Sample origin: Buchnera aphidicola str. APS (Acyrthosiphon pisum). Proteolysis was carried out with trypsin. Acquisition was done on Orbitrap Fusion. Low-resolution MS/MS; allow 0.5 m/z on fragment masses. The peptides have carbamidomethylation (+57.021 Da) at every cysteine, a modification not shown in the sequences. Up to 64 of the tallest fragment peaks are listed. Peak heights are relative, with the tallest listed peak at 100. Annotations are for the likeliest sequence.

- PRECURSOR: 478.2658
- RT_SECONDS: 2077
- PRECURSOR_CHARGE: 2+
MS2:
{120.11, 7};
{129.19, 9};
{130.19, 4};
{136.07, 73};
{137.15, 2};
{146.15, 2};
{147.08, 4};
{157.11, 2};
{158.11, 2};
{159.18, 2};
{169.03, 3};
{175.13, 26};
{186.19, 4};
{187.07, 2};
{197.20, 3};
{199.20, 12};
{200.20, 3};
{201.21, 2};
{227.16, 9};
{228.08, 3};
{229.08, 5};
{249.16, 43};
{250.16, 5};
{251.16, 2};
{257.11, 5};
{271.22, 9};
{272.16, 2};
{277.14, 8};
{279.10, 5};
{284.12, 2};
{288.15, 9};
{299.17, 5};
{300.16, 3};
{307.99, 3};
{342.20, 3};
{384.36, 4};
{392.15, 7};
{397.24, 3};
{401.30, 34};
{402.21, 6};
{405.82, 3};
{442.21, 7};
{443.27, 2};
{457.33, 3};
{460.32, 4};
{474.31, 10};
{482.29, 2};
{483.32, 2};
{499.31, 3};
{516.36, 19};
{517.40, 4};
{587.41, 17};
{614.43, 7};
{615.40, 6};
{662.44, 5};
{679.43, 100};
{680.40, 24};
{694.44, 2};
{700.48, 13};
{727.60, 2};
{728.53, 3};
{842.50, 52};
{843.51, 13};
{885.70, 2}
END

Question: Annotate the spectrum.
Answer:
  136.07 Y immonium
  157.11 y1-H2O
  158.11 y1-NH3
  175.13 y1
  249.16 a2
  271.22 y2-NH3
  277.14 b2
  288.15 y2
  384.36 y3-NH3
  401.30 y3
  402.21 y3 isotope
  499.31 y4-NH3
  516.36 y4
  517.40 y4 isotope
  662.44 y5-NH3
  679.43 y5
  680.40 y5 isotope
  842.50 y6
  843.51 y6 isotope

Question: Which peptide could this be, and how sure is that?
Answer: IYYDLLR (confidence 99%)